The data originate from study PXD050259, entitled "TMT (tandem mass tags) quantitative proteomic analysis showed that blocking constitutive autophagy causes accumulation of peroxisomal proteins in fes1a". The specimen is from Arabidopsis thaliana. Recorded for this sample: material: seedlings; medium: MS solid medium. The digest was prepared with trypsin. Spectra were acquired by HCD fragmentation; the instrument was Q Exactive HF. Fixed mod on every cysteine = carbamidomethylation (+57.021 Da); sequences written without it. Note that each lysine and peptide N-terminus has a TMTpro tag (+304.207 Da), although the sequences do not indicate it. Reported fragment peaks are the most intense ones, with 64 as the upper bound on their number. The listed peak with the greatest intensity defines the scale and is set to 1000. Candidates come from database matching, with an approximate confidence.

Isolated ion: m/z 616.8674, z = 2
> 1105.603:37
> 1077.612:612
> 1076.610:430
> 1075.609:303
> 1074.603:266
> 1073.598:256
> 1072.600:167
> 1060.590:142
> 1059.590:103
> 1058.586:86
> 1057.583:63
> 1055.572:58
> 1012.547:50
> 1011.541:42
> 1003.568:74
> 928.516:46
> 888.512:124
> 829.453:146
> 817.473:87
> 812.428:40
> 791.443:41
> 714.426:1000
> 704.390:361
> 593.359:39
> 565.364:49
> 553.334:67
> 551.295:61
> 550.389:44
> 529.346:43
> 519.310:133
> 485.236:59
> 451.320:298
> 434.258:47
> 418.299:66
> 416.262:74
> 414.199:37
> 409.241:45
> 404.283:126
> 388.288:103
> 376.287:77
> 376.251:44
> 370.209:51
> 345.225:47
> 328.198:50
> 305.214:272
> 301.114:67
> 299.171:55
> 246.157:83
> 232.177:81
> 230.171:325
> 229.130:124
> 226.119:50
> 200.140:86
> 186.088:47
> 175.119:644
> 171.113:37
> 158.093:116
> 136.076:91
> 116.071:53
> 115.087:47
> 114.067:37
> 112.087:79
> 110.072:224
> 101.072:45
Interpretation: VDGQLAVAR
ID confidence: almost certain
Modifications: only the fixed ones
Precursor error: -0.5 ppm
Share of listed intensity explained: 45%
Cleavages seen: 7 of 8
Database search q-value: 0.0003
Observed mass: 1231.720 Da
Order taken from the database: G3-Q4
Assignments: 101.07: Q immonium, 112.09: R-17 immonium, 158.09: y1-17, 175.12: y1, 229.13: y2-17, 246.16: y2, 299.17: internal-GQL, 301.11: internal-DGQ, 305.21: intact tag, 328.20: y3-17, 345.23: y3, 370.21: internal-GQLA, 376.29: a1, 404.28: b1, 414.20: internal-DGQL, 416.26: y4, 519.31: b2, 529.35: y5, 704.39: b4, 714.43: y7, 812.43: y8-17, 817.47: b5, 829.45: y8, 888.51: b6